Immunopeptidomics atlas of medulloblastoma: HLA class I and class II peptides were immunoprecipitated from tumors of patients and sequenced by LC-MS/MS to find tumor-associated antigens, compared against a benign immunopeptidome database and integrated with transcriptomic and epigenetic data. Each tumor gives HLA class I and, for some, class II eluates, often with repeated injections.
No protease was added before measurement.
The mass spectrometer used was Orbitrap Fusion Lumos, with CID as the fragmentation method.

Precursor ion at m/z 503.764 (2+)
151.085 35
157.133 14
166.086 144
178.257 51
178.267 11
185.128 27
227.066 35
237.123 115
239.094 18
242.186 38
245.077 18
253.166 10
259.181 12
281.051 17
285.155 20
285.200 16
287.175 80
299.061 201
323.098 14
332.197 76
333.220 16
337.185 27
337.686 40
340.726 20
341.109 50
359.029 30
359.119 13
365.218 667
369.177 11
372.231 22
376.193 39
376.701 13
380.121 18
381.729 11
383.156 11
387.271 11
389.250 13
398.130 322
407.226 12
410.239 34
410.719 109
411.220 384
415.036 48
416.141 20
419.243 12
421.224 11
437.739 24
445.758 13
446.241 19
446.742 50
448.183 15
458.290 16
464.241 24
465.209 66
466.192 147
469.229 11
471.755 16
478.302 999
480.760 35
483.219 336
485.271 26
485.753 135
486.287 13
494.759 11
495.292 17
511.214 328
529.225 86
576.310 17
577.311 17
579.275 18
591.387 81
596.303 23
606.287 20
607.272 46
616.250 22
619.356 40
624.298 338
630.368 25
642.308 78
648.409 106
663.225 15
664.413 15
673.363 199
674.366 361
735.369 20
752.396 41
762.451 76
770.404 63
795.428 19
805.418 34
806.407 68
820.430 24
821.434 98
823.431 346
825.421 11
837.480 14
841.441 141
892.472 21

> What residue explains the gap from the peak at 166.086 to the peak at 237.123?
The match is alanine (A): gap 71.037, residue mass 71.037.

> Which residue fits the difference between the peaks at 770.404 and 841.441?
The distance between the peaks is 71.037, which fits the residue mass of alanine (A), 71.037.

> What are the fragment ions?
ion	m/z
y1	166.086
b2-H2O	227.066
y2	237.123
int. IK	242.186
b2	245.077
int. NGI	285.155
b3-H2O	341.109
b3	359.119
y3	365.218
b7-H2O^2	376.701
y7^2	381.729
b4-H2O	398.130
b4	416.141
b8^2	421.224
y4	478.302
precursor-H2O^2	494.759
b5-H2O	511.214
b5	529.225
y5	591.387
b6-H2O	624.298
b6	642.308
y6	648.409
b7-H2O	752.396
y7	762.451
b7	770.404
b8-H2O	823.431
b8	841.441

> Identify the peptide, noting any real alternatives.
EDNGIIKAF (prob. 99%)
Another precursor seems to contribute: IAFPSIGSGR [z=2] - b2 185.128, b3 332.197, y4 376.193, y6 576.310, y7 673.363, y8 820.430